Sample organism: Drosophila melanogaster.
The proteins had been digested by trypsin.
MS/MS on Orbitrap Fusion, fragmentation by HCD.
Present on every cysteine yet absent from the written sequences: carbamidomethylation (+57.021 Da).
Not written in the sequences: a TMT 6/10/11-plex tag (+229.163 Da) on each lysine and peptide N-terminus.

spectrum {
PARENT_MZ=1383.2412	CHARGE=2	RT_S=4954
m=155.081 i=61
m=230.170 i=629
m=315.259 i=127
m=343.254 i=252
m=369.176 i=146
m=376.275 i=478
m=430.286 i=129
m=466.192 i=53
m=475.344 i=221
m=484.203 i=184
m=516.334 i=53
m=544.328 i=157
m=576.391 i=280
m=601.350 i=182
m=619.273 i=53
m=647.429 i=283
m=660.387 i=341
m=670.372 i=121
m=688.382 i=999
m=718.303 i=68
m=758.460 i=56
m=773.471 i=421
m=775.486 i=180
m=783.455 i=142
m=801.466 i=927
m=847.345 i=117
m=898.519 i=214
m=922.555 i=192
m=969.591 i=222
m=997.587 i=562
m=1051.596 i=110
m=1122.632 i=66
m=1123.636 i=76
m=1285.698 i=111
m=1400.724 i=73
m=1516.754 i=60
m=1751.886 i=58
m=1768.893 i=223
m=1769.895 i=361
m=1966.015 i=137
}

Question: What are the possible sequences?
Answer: LSNGSLPVPGVDDYAEFQATVK
Estimated confidence: secure, 99%
Alternative assignments: none in contention

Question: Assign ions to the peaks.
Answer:
internal-PG	155.081
intact tag	230.170
a1	315.259
b1	343.254
internal-PGVD	369.176
y1	376.275
b2	430.286
y2	475.344
internal-PGVDD	484.203
a3	516.334
b3	544.328
y3	576.391
b4	601.350
y4	647.429
a5	660.387
b5-H2O	670.372
b5	688.382
y5-NH3	758.460
a6	773.471
y5	775.486
b6-H2O	783.455
b6	801.466
b7	898.519
y6	922.555
a8	969.591
b8	997.587
y7	1051.596
y8	1122.632
y8 13C	1123.636
y9	1285.698
y10	1400.724
y14	1768.893
y14 13C	1769.895

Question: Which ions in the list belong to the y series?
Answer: y1, y2, y3, y4, y5, y6, y7, y8, y9, y10 and y14.

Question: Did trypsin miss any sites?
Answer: No.